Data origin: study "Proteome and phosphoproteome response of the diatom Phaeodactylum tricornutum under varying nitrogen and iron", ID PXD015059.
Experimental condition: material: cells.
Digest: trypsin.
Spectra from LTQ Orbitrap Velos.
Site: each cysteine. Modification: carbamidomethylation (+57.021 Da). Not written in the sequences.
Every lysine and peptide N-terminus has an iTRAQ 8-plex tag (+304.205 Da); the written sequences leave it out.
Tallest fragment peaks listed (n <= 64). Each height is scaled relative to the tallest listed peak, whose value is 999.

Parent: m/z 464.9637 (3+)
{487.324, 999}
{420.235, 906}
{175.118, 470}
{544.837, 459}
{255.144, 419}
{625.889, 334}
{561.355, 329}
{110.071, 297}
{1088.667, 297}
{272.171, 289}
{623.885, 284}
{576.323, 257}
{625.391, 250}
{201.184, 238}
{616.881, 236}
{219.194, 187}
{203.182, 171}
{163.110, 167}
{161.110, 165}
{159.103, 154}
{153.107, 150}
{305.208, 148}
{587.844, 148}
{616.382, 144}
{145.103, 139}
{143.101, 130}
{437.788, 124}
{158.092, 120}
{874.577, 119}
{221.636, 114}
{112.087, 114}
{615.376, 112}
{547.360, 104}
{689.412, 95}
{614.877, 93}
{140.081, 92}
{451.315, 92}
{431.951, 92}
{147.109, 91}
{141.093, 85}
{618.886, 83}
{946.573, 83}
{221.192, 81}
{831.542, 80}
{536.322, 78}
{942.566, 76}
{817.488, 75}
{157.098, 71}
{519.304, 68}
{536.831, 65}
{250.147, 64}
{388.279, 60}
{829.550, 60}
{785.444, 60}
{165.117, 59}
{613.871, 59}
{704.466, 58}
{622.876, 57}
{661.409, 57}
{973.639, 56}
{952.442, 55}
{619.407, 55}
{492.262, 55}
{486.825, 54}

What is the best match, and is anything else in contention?
DVGLKPR
Chance of being right: 99%

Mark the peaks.
487.324,y6²⁺
420.235,b1
175.118,y1
255.144,y2-NH3
561.355,b5²⁺
272.171,y2
576.323,b3
305.208,tag ion
437.788,y5²⁺
158.092,y1-NH3
874.577,y5
112.087,imm(R-NH3)
689.412,b4
519.304,b2
704.466,y3
661.409,a4
973.639,y6

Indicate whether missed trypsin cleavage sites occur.
Zero.

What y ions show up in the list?
y1, y2, y3, y5 and y6.